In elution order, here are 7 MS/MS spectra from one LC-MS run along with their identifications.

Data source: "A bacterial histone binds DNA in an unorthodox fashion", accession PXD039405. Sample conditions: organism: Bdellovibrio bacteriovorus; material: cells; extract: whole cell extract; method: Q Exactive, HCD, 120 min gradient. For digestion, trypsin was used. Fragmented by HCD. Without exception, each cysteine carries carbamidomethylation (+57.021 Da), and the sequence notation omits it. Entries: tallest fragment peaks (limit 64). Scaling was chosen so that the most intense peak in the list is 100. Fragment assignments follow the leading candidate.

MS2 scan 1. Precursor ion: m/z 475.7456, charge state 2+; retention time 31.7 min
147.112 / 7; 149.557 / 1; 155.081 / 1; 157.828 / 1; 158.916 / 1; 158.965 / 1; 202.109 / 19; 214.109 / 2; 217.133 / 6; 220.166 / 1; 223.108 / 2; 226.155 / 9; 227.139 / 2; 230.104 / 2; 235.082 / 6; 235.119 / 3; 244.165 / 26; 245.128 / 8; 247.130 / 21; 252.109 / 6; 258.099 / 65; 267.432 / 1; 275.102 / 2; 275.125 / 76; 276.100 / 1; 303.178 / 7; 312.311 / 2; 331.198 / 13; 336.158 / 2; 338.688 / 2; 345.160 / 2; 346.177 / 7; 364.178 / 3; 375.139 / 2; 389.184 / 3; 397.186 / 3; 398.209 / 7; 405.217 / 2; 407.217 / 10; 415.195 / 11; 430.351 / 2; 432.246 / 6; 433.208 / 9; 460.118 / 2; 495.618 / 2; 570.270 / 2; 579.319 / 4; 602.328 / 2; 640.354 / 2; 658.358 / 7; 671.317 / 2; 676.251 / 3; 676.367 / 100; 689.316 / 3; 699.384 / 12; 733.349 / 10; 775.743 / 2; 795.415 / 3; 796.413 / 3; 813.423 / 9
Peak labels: 147.112 y1 +K, 244.165 y2 +P, 331.198 y3 +S, 432.246 y4 +T, 579.319 y5 +F, 676.367 y6 +P, 338.688 y6 2+, 813.423 y7 +H, 407.217 y7 2+, 275.125 b2 +HH, 226.155 y2-H2O, 227.139 y2-NH3, 658.358 y6-H2O, 795.415 y7-H2O, 398.209 y7-H2O 2+, 689.316 b6-H2O, 345.160 b6-H2O 2+, 247.130 a2, 217.133 internal-PF-CO, 235.119 internal-HP, 245.128 internal-PF, 336.158 internal-FTS, 346.177 internal-PFT, 433.208 internal-PFTS
Match: HHPFTSPK
Assignment confidence: 0.99
Elemental formula: C44H63N13O11

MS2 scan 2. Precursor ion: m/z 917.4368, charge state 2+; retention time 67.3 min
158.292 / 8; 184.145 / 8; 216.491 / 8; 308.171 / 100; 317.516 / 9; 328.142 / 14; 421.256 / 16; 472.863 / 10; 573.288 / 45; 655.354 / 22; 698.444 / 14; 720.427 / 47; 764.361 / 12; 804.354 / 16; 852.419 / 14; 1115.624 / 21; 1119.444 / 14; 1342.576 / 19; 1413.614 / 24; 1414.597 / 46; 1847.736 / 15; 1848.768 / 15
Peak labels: 573.288 y5, 1342.576 y11, 1413.614 y12 +A, 308.171 b3 +IGH, 421.256 b4 +I, 655.354 b6 +AY
Match: IGHIAYEEANYPEAEK
Assignment confidence: 0.90
Elemental formula: C82H120N20O28

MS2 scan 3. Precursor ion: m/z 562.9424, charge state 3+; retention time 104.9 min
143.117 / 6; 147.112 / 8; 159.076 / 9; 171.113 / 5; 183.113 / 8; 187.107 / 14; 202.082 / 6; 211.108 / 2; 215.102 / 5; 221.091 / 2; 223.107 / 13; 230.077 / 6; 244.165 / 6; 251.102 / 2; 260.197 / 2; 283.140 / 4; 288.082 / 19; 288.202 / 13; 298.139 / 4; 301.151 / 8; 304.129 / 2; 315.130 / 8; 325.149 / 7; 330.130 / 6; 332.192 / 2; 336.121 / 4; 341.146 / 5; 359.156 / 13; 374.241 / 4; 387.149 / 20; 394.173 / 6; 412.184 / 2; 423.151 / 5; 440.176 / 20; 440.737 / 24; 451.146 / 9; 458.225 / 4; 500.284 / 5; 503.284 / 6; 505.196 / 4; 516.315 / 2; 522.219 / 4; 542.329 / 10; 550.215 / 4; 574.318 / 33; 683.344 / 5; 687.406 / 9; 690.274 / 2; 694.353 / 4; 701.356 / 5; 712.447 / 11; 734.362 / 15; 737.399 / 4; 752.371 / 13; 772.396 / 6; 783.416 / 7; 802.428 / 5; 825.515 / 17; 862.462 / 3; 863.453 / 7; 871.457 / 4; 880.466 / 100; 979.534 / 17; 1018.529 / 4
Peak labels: 147.112 y1 +K, 783.416 y6, 880.466 y7 +P, 440.737 y7 2+, 979.534 y8 +V, 683.344 y12 2+, 159.076 b2 +AS, 862.462 y7-H2O, 304.129 b3-H2O, 690.274 b7-H2O, 288.082 internal-GDD, 330.130 internal-DDV, 336.121 internal-YGD, 387.149 internal-GDDV, 423.151 internal-SYGD, 451.146 internal-YGDD, 734.362 internal-PAFRFD
Match: ASYGDDVVPAFRFDK
Assignment confidence: 0.90
Elemental formula: C77H111N19O24

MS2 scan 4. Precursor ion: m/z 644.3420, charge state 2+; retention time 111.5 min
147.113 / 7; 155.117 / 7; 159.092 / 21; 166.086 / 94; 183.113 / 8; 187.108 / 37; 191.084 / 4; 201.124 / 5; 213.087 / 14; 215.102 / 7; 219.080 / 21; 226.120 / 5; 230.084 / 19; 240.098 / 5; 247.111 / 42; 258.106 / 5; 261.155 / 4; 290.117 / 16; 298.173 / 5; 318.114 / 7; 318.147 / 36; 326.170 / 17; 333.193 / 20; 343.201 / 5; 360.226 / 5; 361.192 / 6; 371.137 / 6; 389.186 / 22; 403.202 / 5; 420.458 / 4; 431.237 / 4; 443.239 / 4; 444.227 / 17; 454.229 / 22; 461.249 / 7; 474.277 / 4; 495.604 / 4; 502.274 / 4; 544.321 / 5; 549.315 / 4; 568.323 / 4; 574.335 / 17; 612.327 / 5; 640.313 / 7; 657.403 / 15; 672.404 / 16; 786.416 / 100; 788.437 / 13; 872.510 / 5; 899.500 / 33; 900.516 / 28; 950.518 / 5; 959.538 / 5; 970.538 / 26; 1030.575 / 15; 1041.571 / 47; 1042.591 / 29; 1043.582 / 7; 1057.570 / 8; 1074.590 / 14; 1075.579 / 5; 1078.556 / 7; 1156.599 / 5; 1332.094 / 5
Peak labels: 147.113 y1 +K, 333.193 y2 +W, 461.249 y3 +Q, 574.335 y4 +I, 786.416 y6 +PD, 899.500 y7 +L, 970.538 y8 +A, 1041.571 y9 +A, 247.111 b2 +VM[Oxidation], 318.147 b3 +A, 389.186 b4 +A, 502.274 b5 +L, 443.239 y3-H2O, 444.227 y3-NH3, 183.113 b2-CH4SO, 361.192 a4, 474.277 a5, 191.084 internal-M[Oxidation]A-CO, 213.087 internal-PD, 219.080 internal-M[Oxidation]A, 290.117 internal-M[Oxidation]AA, 326.170 internal-LPD, 403.202 internal-M[Oxidation]AAL, 454.229 internal-PDIQ, 640.313 internal-PDIQW, 159.092 W immonium
Match: VM[Oxidation]AALPDIQWK
Assignment confidence: 0.99
Elemental formula: C59H94N14O16S

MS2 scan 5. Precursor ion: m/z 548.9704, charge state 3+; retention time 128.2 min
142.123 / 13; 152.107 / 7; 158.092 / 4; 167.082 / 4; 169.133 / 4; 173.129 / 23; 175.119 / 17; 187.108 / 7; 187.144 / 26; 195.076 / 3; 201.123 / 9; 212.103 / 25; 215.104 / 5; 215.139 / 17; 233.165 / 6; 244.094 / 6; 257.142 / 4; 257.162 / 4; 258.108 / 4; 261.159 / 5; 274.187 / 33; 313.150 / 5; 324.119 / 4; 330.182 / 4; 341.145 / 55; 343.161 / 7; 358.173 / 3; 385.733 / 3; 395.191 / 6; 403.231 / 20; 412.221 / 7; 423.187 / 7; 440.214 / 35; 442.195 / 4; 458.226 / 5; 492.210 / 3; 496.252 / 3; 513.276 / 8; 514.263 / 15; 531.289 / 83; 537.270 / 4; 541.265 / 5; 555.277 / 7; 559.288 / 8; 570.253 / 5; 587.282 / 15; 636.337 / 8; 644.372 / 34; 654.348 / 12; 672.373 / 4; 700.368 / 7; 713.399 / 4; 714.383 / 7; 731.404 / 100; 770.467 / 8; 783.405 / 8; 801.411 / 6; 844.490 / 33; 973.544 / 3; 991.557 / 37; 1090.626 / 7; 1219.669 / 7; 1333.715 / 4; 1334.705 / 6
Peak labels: 175.119 y1 +R, 274.187 y2 +V, 403.231 y3 +E, 531.289 y4 +Q, 644.372 y5 +I, 731.404 y6 +S, 844.490 y7 +L, 991.557 y8 +F, 1090.626 y9 +V, 1219.669 y10 +E, 1333.715 y11 +N, 215.139 b2 +LT, 555.277 b5 +PNE, 654.348 b6 +V, 801.411 b7 +F, 158.092 y1-NH3, 257.162 y2-NH3, 513.276 y4-H2O, 514.263 y4-NH3, 257.142 y4-H2O 2+, 713.399 y6-H2O, 714.383 y6-NH3, 973.544 y8-H2O, 537.270 b5-H2O, 636.337 b6-H2O, 783.405 b7-H2O, 187.144 a2, 173.129 internal-LS-CO, 201.123 internal-LS, 212.103 internal-PN, 233.165 internal-FL-CO, 244.094 internal-NE, 258.108 internal-QE, 261.159 internal-FL, 313.150 internal-TPN, 341.145 internal-PNE, 343.161 internal-NEV, 440.214 internal-PNEV, 442.195 internal-TPNE, 458.226 internal-SIQE, 587.282 internal-PNEVF, 700.368 internal-PNEVFL
Match: LTPNEVFLSIQEVR
Assignment confidence: 0.99
Elemental formula: C74H121N19O23

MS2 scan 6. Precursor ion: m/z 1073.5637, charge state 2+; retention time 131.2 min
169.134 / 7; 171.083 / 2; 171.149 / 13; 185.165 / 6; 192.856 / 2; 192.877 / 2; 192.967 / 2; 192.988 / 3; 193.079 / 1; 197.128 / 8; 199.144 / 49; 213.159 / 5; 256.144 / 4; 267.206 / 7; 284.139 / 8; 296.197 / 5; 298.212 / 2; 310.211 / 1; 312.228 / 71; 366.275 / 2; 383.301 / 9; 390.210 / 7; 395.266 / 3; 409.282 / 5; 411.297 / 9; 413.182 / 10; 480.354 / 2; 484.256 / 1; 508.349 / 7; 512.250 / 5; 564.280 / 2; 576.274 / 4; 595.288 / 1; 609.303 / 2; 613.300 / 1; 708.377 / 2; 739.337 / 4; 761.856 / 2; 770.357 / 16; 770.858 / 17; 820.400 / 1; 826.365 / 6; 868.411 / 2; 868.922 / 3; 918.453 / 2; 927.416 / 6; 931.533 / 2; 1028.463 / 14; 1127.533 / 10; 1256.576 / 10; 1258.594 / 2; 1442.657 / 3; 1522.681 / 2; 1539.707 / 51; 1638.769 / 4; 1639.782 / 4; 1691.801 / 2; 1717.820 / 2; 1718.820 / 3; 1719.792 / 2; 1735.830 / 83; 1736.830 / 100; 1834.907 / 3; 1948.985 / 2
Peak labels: 390.210 y4, 576.274 y6 +GE, 739.337 y7 +Y, 826.365 y8 +S, 927.416 y9 +T, 1028.463 y10 +T, 1127.533 y11 +V, 1256.576 y12 +E, 1442.657 y13 +W, 1539.707 y14 +P, 770.357 y14 2+, 1638.769 y15 +V, 1735.830 y16 +P, 868.411 y16 2+, 1834.907 y17 +V, 199.144 b2 +VV, 312.228 b3 +L, 411.297 b4 +V, 508.349 b5 +P, 1522.681 y14-NH3, 1717.820 y16-H2O, 171.149 a2, 383.301 a4, 480.354 a5, 169.134 internal-VP-CO, 185.165 internal-VL-CO, 197.128 internal-VP, 213.159 internal-VL, 256.144 internal-PW-CO, 284.139 internal-PW, 296.197 internal-VPV, 310.211 internal-LVP, 409.282 internal-VLVP, 413.182 internal-PWE, 512.250 internal-VPWE, 609.303 internal-PVPWE, 613.300 internal-PWEVT, 770.858 y14 2+ M+1, 1639.782 y15 M+1, 1718.820 y16-H2O M+1, 1736.830 y16 M+1
Match: VVLVPVPWEVTTSYGEGASR
Assignment confidence: 0.99
Elemental formula: C98H152N24O30

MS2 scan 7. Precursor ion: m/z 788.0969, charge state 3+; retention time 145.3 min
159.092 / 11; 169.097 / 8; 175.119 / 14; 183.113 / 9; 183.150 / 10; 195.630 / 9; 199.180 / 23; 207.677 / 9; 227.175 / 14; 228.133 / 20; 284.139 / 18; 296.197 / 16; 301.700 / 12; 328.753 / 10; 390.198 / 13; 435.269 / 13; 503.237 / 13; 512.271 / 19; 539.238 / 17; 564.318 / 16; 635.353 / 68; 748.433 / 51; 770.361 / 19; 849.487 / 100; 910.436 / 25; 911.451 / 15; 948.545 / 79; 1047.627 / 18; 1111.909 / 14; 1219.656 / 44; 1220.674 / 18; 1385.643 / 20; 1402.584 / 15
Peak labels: 175.119 y1 +R, 435.269 y3 +IF, 564.318 y4 +E, 635.353 y5 +A, 748.433 y6 +L, 849.487 y7 +T, 948.545 y8 +V, 1047.627 y9 +V, 1219.656 y11 +GD, 227.175 b2 +IL, 296.197 b3-H2O, 199.180 a2, 228.133 internal-VAG, 390.198 internal-EIF
Match: ILSITEVAGMQGDVVTLAEIFR
Assignment confidence: 0.90
Elemental formula: C105H176N26O33S